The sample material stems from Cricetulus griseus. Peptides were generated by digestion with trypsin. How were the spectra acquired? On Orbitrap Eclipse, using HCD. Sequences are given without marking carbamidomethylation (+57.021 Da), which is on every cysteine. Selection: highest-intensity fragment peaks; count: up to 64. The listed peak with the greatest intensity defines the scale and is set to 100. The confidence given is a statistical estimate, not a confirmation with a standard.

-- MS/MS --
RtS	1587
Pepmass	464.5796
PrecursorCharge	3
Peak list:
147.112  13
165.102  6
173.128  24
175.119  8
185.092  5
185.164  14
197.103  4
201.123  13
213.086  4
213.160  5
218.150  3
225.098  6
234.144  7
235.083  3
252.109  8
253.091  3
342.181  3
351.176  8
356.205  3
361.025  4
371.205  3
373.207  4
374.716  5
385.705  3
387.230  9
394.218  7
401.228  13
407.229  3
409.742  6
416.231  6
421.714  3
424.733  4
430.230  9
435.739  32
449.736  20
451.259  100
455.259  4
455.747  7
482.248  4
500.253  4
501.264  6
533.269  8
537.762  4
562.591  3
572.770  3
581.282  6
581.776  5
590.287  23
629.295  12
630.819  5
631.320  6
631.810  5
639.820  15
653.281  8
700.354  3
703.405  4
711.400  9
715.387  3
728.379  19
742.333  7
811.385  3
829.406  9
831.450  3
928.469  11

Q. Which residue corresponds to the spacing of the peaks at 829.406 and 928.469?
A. The residue matching the gap of 99.063 is valine (V), residue mass 99.068.

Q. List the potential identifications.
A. IVNHVEESLHSK, 0.99

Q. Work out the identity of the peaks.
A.
- 147.112: y1
- 185.164: a2
- 213.160: b2
- 234.144: y2
- 351.176: internal VNH
- 371.205: y3
- 533.269: y9 2+
- 581.282: y10-H2O 2+
- 581.776: y10-NH3 2+
- 590.287: y10 2+
- 630.819: y11-H2O 2+
- 631.320: y11-NH3 2+
- 639.820: y11 2+
- 700.354: y6
- 811.385: y7-H2O
- 829.406: y7
- 928.469: y8

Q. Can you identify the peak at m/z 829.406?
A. The peak at m/z 829.406 is the ion y7, which here means the last 7 residues (EESLHSK), charge 1+.

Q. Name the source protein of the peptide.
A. Integrator complex assembly factor BRAT1 (Brat1, A0A8C2MC77), residues 222 to 233.

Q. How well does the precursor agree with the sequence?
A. Computed m/z 464.5808, giving -2.5 ppm error.

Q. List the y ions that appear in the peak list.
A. y1, y2, y3, y6, y7, y8, y9, y10 and y11.